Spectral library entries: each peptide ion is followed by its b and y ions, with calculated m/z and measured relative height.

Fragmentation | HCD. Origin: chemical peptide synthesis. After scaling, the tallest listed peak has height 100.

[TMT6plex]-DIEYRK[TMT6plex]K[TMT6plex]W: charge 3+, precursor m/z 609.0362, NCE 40
345.197 100 b_1
453.748 5 b_5(2+)
458.281 25 b_2
460.310 7 y_3(2+)
538.361 2 y_4(2+)
562.355 17 y_2
587.324 56 b_3
619.892 65 y_5(2+)
632.377 5 b_6(2+)
684.414 5 y_6(2+)
740.956 44 y_7(2+)
750.387 5 b_4
906.488 6 b_5
919.613 4 y_3

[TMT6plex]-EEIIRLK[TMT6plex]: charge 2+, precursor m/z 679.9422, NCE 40
359.213 44 b_1
376.276 100 y_1
435.766 12 b_5(2+)
436.318 22 y_5(2+)
488.255 80 b_2
489.360 54 y_2
500.839 34 y_6(2+)
601.339 69 b_3
645.461 10 y_3
714.424 37 b_4
758.545 8 y_4
870.525 29 b_5
871.629 19 y_5
1000.672 32 y_6

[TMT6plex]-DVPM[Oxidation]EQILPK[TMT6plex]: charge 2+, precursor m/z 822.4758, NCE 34
345.197 45 b_1
376.276 9 y_1
444.266 54 b_2
473.328 100 y_2
541.318 3 b_3
586.413 20 y_3
600.847 4 y_8(2+)
650.381 1 y_9(2+)
688.354 2 b_4
699.497 6 y_4
817.396 2 b_5
827.555 4 y_5
945.455 4 b_6
956.598 3 y_6
1058.539 4 b_7
1171.623 4 b_8
1200.686 4 y_8

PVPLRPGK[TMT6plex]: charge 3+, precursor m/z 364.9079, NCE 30
197.128 6 b_2
265.679 2 y_3(2+)
343.729 3 y_4(2+)
376.276 3 y_1
400.271 7 y_5(2+)
433.297 1 y_2
448.798 100 y_6(2+)
498.332 9 y_7(2+)
530.350 21 y_3

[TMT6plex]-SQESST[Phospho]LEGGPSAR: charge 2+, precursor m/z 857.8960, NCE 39
175.119 62 y_1
246.156 10 y_2
317.202 40 b_1
430.241 15 y_4
445.261 29 b_2
487.262 14 y_5
544.284 100 y_6
574.303 50 b_3
661.335 33 b_4
673.326 23 y_7
748.367 16 b_5
786.410 40 y_8

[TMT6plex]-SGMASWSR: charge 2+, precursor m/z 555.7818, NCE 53
175.119 84 y_1
262.151 19 y_2
317.202 27 b_1
374.224 77 b_2
448.230 6 y_3
505.264 100 b_3
535.262 5 y_4
576.301 52 b_4
606.299 5 y_5
663.333 15 b_5
737.340 2 y_6
794.361 2 y_7

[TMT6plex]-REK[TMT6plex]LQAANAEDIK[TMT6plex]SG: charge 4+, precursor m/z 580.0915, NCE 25
163.071 14 y_2
480.961 14 b_9(3+)
520.329 57 y_3
523.975 86 b_10(3+)
562.318 100 b_11(3+)
600.012 43 b_12(3+)
719.098 43 b_13(3+)
748.440 14 y_5

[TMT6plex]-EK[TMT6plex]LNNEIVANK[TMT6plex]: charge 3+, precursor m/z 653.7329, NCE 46
358.739 25 b_2(2+)
359.213 40 b_1
376.276 49 y_1
415.281 16 b_3(2+)
472.302 61 b_4(2+)
490.319 52 y_2
529.324 87 b_5(2+)
561.356 91 y_3
593.845 100 b_6(2+)
650.387 12 b_7(2+)
660.424 45 y_4
699.922 2 b_8(2+)
716.471 17 b_2
773.508 9 y_5
829.555 5 b_3
943.598 8 b_4
1016.594 2 y_7
1057.641 12 b_5
1130.637 1 y_8
1186.683 11 b_6
1299.767 2 b_7

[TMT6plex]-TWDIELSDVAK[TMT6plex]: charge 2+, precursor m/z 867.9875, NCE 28
331.218 31 b_1
376.276 35 y_1
447.313 29 y_2
517.297 16 b_2
546.381 67 y_3
632.324 100 b_3
661.408 12 y_4
745.408 24 b_4
748.440 25 y_5
861.524 27 y_6
874.451 33 b_5
987.535 18 b_6
990.567 24 y_7
1074.567 6 b_7
1103.651 49 y_8
1189.594 39 b_8
1218.678 12 y_9
1288.662 10 b_9
1359.699 10 b_10
1404.757 16 y_10

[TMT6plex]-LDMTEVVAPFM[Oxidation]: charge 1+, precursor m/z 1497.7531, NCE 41
166.053 5 y_1
313.122 7 y_2
343.254 25 b_1
410.174 4 y_3
458.281 100 b_2
589.322 28 b_3
690.369 34 b_4
819.412 87 b_5
918.480 25 b_6
1017.549 5 b_7

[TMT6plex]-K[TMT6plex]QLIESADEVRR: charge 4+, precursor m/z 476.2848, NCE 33
175.119 36 y_1
215.648 87 y_3(2+)
280.169 100 y_4(2+)
294.218 14 b_1(2+)
331.220 3 y_2
337.683 4 y_5(2+)
358.247 24 b_2(2+)
373.201 2 y_6(2+)
414.789 43 b_3(2+)
416.717 21 y_7(2+)
430.288 5 y_3
471.331 35 b_4(2+)
481.239 7 y_8(2+)
535.852 44 b_5(2+)
537.781 9 y_9(2+)
559.331 6 y_4
576.673 22 b_11(3+)
579.368 25 b_6(2+)
587.428 2 b_1
594.323 4 y_10(2+)
614.887 8 b_7(2+)
658.352 8 y_11(2+)
672.400 66 b_8(2+)
674.358 2 y_5
736.922 19 b_9(2+)
786.456 3 b_10(2+)
961.470 1 y_8

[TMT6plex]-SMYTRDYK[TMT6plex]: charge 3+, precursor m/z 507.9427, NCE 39
270.173 6 y_2(2+)
317.202 23 b_1
376.276 100 y_1
405.737 5 y_4(2+)
434.731 23 b_5(2+)
448.243 65 b_2
456.261 28 y_5(2+)
492.245 77 b_6(2+)
537.793 8 y_6(2+)
539.339 89 y_2
603.313 18 y_7(2+)
611.306 60 b_3
654.366 59 y_3
712.354 20 b_4

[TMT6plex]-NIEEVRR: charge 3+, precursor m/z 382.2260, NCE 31
166.114 1 y_2(2+)
175.119 41 y_1
215.648 100 y_3(2+)
280.169 25 y_4(2+)
344.213 47 b_1
401.233 5 y_6(2+)
430.288 5 y_3
457.297 40 b_2
485.780 13 b_6(2+)
559.331 5 y_4
586.340 31 b_3
688.374 5 y_5
715.382 29 b_4
814.451 3 b_5